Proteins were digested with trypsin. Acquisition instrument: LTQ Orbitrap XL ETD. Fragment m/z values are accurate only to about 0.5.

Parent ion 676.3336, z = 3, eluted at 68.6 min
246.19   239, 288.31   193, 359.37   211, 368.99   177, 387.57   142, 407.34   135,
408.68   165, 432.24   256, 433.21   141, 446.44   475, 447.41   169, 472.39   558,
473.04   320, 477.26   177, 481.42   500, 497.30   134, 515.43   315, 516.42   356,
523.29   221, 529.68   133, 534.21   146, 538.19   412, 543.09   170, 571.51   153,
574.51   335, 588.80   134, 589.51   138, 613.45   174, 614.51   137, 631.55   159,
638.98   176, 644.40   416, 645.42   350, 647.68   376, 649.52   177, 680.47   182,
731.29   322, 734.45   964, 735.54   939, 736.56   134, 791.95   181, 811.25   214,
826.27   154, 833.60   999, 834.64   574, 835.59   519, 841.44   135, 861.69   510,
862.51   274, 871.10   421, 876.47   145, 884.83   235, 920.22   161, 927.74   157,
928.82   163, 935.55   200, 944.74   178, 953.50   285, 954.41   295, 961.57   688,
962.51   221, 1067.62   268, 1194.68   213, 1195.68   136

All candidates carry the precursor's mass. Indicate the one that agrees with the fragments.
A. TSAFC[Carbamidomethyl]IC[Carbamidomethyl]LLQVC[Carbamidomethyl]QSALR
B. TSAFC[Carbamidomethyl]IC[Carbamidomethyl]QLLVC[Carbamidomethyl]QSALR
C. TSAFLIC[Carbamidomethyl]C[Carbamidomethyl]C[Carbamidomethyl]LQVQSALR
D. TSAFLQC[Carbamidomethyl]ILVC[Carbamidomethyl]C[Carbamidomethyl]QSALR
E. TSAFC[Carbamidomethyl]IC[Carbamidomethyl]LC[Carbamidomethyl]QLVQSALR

Option A: TSAFC[Carbamidomethyl]IC[Carbamidomethyl]LLQVC[Carbamidomethyl]QSALR. Matched b and y ions stand at 17 for A, 13 for B, 10 for C, 11 for D and 12 for E.

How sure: 99%
Fragment assignments: {"y2": 288.31, "y3": 359.37, "y4": 446.44, "y5": 574.51, "y6": 734.45, "y7": 833.60, "y8": 961.57, "y8++": 481.42, "y9++": 538.19, "y12++": 731.29, "y13++": 811.25, "y14++": 884.83, "y15++": 920.22, "b4": 407.34, "b6": 680.47, "b8": 953.50, "b8++": 477.26, "b9++": 534.21, "b10": 1194.68, "b11++": 647.68, "b8-H2O": 935.55, "b15-H2O++": 861.69, "y4 iso1": 447.41, "y7 iso1": 834.64, "y8 iso1": 962.51, "b10 iso1": 1195.68}